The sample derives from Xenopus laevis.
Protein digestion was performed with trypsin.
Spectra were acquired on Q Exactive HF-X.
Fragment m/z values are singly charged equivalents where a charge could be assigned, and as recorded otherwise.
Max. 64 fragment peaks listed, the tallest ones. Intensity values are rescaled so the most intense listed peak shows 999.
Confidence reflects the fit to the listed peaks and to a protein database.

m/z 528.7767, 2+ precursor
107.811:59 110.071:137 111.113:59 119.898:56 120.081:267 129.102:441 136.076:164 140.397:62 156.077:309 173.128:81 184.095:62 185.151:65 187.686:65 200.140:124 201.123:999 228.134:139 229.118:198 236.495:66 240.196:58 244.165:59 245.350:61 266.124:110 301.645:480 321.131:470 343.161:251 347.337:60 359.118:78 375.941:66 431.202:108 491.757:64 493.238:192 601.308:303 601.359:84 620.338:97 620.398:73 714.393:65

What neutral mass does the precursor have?
Multiplying (m/z − 1.00728) by 2 gives a neutral mass of 1055.539 Da.

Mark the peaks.
110.071	imm. H
120.081	imm. F
156.077	y1
200.140	internal IN-28
201.123	a2
228.134	internal IN
229.118	b2
266.124	y2-18
343.161	b3
431.202	y3
601.308	y5
714.393	y6

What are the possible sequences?
DINIGLFQH (prob. 0.99)

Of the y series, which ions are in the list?
y1, y3, y5 and y6.

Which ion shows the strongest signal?
The m/z 201.123 peak is a2, meaning the first 2 residues (DI), charge 1+, minus CO.